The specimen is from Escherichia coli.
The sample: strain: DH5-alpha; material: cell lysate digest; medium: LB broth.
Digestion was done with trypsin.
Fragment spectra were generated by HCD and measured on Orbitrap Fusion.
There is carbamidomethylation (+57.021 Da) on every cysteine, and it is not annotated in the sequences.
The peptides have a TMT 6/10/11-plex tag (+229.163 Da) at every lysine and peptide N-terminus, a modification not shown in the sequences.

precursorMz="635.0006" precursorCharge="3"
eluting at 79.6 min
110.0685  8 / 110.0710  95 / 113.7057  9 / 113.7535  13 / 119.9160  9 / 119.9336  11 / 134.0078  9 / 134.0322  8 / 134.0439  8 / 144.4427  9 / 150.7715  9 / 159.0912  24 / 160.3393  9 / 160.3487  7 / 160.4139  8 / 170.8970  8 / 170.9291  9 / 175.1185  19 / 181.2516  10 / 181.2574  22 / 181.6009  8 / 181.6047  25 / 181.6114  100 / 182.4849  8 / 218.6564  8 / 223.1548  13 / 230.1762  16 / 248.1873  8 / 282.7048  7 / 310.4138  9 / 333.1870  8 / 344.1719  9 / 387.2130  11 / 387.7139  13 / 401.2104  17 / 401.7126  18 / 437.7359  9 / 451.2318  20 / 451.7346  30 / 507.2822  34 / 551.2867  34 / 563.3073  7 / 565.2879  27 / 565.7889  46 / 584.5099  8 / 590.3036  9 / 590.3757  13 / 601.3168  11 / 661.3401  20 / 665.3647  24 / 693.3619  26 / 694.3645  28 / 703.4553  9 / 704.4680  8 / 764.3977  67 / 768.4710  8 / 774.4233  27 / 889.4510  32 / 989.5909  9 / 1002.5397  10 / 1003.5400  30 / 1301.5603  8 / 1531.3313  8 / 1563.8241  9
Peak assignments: 175.1185 y1 +R; 590.3036 y5; 661.3401 y6 +A; 774.4233 y7 +I; 387.7139 y7^2; 889.4510 y8 +D; 1002.5397 y9 +L; 507.2822 b2 +YN; 693.3619 b3 +W; 764.3977 b4 +A; 451.2318 b5^2 +H; 565.2879 b7^2 +LD; 344.1719 y2-NH3; 665.3647 a3; 110.0710 immonium H; 159.0912 immonium W
Proposed sequence: YNWAHLDIAGTAWR
Confidence: firm
Mods: only the fixed ones | Formula: C86[13C]4H128N23[15N]O22 | Mass error: +3.2 ppm | Share of listed intensity explained: 39% | Bond coverage: 9 of 13 | Taxon: Escherichia coli | Neutral mass: 1901.980 Da | Stretches of unproven order: Y1-N2, G10-W13